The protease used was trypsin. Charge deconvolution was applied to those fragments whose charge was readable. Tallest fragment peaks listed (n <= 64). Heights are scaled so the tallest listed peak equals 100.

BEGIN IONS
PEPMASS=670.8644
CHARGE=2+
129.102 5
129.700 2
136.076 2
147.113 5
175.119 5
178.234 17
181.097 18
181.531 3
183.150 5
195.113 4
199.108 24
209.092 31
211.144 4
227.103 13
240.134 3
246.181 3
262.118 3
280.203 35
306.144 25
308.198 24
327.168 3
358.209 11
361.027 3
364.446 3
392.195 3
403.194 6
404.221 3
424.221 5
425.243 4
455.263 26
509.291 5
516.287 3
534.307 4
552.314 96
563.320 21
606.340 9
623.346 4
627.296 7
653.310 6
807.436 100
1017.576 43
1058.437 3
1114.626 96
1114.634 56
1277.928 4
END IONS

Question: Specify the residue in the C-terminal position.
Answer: The residue is lysine (K).

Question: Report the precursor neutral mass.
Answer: The expression (m/z − 1.00728) × 2 evaluates to 1339.714 Da.

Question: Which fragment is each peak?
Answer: {"y1 +K": 147.11, "y3 +PN": 358.21, "y4 +P": 455.26, "y5 +P": 552.31, "y6 +A": 623.35, "y8 +PS": 807.44, "y8²⁺": 404.22, "y10 +PL": 1017.58, "y10²⁺": 509.29, "y11 +P": 1114.63, "y12²⁺ +P": 606.34, "b2 +EP": 227.10, "y1-H2O": 129.10, "b2-H2O": 209.09, "b3-H2O": 306.14, "b4-H2O": 403.19, "b5-H2O": 516.29, "a2": 199.11, "int. PL-CO": 183.15, "int. PP": 195.11, "int. PL": 211.14, "int. PPL": 308.20, "int. PPLPSA": 563.32}

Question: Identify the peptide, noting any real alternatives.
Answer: EPPPLPSAPPPNK
Estimated confidence: secure, 99%

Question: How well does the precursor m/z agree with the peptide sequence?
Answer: Against the calculated m/z of 670.8641, the error is +0.5 ppm.

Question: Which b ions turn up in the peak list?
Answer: b2.